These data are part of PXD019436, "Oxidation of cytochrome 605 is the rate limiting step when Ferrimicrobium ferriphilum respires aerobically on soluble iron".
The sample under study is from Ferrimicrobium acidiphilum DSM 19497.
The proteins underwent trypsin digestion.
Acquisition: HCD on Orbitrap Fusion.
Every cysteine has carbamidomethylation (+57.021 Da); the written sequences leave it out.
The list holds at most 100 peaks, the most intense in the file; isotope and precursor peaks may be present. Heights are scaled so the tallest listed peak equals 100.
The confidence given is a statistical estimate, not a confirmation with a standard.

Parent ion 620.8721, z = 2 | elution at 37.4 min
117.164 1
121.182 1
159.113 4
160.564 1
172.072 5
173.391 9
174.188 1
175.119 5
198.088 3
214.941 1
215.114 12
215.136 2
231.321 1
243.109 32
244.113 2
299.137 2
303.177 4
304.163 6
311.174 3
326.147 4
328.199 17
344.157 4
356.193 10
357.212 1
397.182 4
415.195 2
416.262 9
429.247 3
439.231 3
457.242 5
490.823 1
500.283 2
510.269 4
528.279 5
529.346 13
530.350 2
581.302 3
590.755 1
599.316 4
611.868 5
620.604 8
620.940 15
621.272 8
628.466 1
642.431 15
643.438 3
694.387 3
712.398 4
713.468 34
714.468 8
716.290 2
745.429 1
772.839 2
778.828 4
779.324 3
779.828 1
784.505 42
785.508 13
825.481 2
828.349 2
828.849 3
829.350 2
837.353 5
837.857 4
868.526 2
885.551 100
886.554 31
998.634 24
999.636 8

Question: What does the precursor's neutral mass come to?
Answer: (m/z − 1.00728) × 2 = 1239.730 Da.

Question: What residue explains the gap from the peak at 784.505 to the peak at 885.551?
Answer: The spacing of 101.046 matches threonine (T), whose residue mass is 101.048.

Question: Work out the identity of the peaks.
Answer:
y1: 175.119
y2: 303.177
y3: 416.262
y4: 529.346
y5: 642.431
y6: 713.468
y7: 784.505
y8: 885.551
y9: 998.634
b3: 172.072
b4: 243.109
b5: 356.193
b6: 457.242
b7: 528.279
b8: 599.316
b9: 712.398
b10: 825.481
y8-NH3: 868.526
b6-H2O: 439.231
b7-H2O: 510.269
b8-H2O: 581.302
b9-H2O: 694.387
a4: 215.114
a5: 328.199
a6: 429.247
a7: 500.283
prec-H2O++: 611.868
internal AITA: 357.212
b4 isotope: 244.113
y4 isotope: 530.350
y5 isotope: 643.438
y6 isotope: 714.468
y7 isotope: 785.508
y8 isotope: 886.554
y9 isotope: 999.636

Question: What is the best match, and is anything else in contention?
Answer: GGGAITAALLLQR
Posterior probability: 99%

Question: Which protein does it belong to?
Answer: Probable cytosol aminopeptidase (pepA, A0A0D8FY16), residues 396 to 408.